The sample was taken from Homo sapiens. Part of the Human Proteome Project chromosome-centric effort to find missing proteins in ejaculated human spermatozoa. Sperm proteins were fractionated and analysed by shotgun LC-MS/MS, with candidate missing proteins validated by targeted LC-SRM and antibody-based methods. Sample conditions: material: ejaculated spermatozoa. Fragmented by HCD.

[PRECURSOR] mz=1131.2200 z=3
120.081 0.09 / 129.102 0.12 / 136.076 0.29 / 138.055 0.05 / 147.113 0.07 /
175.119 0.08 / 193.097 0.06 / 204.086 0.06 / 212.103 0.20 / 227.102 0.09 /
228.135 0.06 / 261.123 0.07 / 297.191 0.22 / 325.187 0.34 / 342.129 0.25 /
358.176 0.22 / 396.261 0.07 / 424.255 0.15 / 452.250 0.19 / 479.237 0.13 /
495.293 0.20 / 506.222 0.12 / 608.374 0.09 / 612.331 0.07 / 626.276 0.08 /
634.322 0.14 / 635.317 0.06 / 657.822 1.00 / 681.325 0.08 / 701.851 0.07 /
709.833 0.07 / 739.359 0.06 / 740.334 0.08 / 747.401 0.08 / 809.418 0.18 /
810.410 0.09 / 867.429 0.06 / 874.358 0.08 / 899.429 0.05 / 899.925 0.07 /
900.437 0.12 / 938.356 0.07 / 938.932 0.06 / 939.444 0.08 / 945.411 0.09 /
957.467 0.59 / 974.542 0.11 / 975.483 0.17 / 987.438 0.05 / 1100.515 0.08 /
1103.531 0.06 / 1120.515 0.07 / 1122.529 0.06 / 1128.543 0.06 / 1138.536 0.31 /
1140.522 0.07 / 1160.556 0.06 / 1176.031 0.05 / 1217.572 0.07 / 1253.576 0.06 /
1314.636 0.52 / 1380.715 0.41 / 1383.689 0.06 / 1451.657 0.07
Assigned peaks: y4 = 506.222 | y5 +K = 634.322 | y8 +PPE = 957.467 | y8^2+ = 479.237 | y9 +Y = 1120.515 | y10 +P = 1217.572 | y11 +P = 1314.636 | y11^2+ = 657.822 | b3 +KPA = 297.191 | b6 +SDI = 612.331 | b9 +SFE = 975.483 | b10 +Y = 1138.536 | b13^2+ +PED = 740.334 | y8-H2O = 939.444 | internal PE = 227.102 | internal NL = 228.135 | internal YP = 261.123 | internal PED = 342.129 | internal PPY = 358.176 | internal PPEK = 452.250 | internal PEDIGN = 626.276 | internal PPYPPE = 681.325 | immonium F = 120.081 | immonium Y = 136.076
ID: KPASDISFEYPEDIGNLSLPPYPPEKPENF isolated at M+1
How sure: 90%
Monoisotopic mass: 3389.6344 Da